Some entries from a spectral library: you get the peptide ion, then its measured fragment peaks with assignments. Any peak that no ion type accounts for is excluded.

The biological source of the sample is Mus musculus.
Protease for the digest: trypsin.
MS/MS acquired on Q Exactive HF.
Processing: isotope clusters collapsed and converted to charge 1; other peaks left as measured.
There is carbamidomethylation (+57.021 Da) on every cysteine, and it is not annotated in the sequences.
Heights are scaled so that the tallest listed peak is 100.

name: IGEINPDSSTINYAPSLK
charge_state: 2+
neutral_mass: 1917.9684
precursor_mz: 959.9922
136.076 13 imm(Y) / 147.112 6 y1+ / 167.081 7 internal PS-H2O / 171.112 33 b2+ / 185.091 7 internal PS
187.071 12 internal GE / 197.128 14 internal TI-H2O / 200.139 12 internal IN-CO / 213.086 9 internal PD / 215.137 7 internal TI
225.123 5 internal EI-H2O / 228.133 34 internal IN / 243.134 8 internal EI / 260.196 8 y2+ / 272.159 14 a3+
280.165 8 internal PSL-H2O / 298.176 5 internal PSL / 300.120 9 internal PDS / 300.154 97 b3+ / 347.229 5 y3+
385.245 14 a4+ / 413.238 8 b4+ / 414.199 21 internal GEIN / 426.269 7 y4-H2O+ / 444.280 88 y4+
492.247 5 internal TINY / 510.259 10 b5-NH3+ / 515.320 33 y5+ / 527.284 8 b5+ / 678.381 11 y6+
696.853 6 y13++ / 792.425 27 y7+ / 905.506 12 y8+ / 1006.550 16 y9+ / 1180.621 28 y11+
1295.639 6 y12+ / 1392.698 100 y13+ / 1506.738 18 y14+
Match probability: 0.99

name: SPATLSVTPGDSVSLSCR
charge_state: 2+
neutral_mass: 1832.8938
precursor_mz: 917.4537
157.096 8 a2+ / 169.097 7 internal PA / 175.119 4 y1+ / 185.092 11 b2+ / 187.106 3 internal SV
201.123 6 internal LS / 215.139 4 internal TL / 238.116 7 b3-H2O+ / 252.133 25 internal PAT-H2O / 256.128 15 b3+
270.144 11 internal PAT / 339.165 30 b4-H2O+ / 357.175 27 b4+ / 383.231 6 internal PATL / 422.182 6 y3+
442.266 5 a5+ / 452.249 20 b5-H2O+ / 470.260 6 b5+ / 539.278 9 b6-H2O+ / 622.300 9 y5+
638.353 4 b7-H2O+ / 808.395 33 y7+ / 980.447 8 y9+ / 1077.495 100 y10+ / 1178.542 61 y11+
1277.611 19 y12+ / 1364.644 40 y13+ / 1477.734 4 y14+
Match probability: 0.99

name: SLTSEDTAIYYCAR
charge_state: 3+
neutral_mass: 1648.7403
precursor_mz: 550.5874
136.075 91 imm(Y) / 173.128 57 a2+ / 175.119 19 y1+ / 201.123 17 b2+ / 246.155 7 y2+
406.186 31 y3+ / 569.249 65 y4+ / 732.310 100 y5+ / 845.399 11 y6+
Match probability: 0.85
Alternative assignments: SLTSEDTALYYCAR [0.15]

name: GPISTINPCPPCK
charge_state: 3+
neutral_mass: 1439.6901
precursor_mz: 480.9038
127.086 16 a2+ / 129.102 15 y1-H2O+ / 130.086 5 y1-NH3+ / 133.043 10 imm(C(cam)) / 147.112 6 y1+
155.081 21 b2+ / 240.170 6 a3+ / 268.165 7 b3+ / 307.142 10 y2+ / 404.196 22 y3+
438.234 4 b5-H2O+ / 501.247 100 y4+ / 758.330 24 y6+
Match probability: 0.99

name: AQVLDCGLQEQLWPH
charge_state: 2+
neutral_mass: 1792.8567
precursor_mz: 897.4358
133.042 4 imm(C(cam)) / 156.077 47 y1+ / 159.091 9 imm(W) / 183.076 24 b2-NH3+ / 185.164 4 internal VL-CO
200.103 100 b2+ / 213.159 3 internal VL / 228.133 3 internal QV / 229.116 3 internal LD / 235.118 31 y2-H2O+
242.149 5 internal LQ / 253.129 55 y2+ / 258.108 3 internal QE / 281.160 3 b3-H2O+ / 299.170 52 b3+
331.143 6 internal CGL / 333.085 3 internal DCG / 353.179 3 internal LQE-H2O / 371.189 3 internal LQE / 386.165 4 internal QEQ
389.146 3 internal LDC / 439.211 13 y3+ / 446.173 5 internal LDCG / 552.291 4 y4+ / 857.411 3 b8+
1382.614 5 y11+
Match probability: 0.99

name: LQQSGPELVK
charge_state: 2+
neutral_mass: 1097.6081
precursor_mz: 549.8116
84.044 9 imm(E-H2O) / 84.081 10 imm(K-NH3) / 86.096 100 imm(L/I) / 101.071 6 imm(Q) / 129.102 25 y1-H2O+
130.086 8 y1-NH3+ / 147.112 13 y1+ / 225.123 18 b2-NH3+ / 242.149 27 b2+ / 246.180 7 y2+
284.123 6 internal GPE / 340.186 7 internal PEL / 359.264 6 y3+ / 585.357 6 y5+ / 642.376 9 y6+
729.411 14 y7+ / 839.452 4 y8-H2O+ / 840.441 16 y8-NH3+ / 967.512 13 y9-H2O+
Match probability: 0.99